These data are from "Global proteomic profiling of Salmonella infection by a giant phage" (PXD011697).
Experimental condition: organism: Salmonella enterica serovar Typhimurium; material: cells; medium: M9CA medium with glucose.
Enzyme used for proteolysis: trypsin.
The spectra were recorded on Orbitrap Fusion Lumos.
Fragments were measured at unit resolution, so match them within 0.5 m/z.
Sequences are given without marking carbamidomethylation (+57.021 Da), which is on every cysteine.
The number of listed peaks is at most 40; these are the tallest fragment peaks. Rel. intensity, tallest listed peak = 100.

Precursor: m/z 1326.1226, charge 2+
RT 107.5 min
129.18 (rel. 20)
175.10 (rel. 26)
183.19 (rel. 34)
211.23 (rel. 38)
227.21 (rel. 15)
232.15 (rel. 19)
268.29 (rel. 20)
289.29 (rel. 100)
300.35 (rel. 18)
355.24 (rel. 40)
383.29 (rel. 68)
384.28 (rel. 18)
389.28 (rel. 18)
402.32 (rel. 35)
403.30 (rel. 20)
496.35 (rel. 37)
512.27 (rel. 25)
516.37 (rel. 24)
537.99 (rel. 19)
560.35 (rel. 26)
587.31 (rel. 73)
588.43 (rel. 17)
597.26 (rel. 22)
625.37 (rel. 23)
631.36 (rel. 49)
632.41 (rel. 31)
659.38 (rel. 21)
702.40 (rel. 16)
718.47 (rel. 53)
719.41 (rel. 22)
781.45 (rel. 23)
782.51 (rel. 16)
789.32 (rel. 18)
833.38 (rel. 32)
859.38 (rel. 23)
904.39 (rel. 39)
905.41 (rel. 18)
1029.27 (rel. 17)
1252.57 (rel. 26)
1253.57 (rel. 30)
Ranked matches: {"LPLGDEFQEQLESNFADMANIGGR": "80%", "LPLADEFQDQLESNFADMANIGGR": "15%"}
More than one sequence is compatible with the scan.
Measured neutral mass: 2650.231 Da
Interpreted peaks (top candidate):
175.10 → y1+
232.15 → y2+
289.29 → y3+
402.32 → y4+
516.37 → y5+
587.31 → y6+
718.47 → y7+
833.38 → y8+
904.39 → y9+
1252.57 → y12+
211.23 → b2+
496.35 → b5+
625.37 → b6+
1029.27 → b9+
1253.57 → b11-NH3+
183.19 → a2+
597.26 → a6+
588.43 → y6+ M+1
719.41 → y7+ M+1
905.41 → y9+ M+1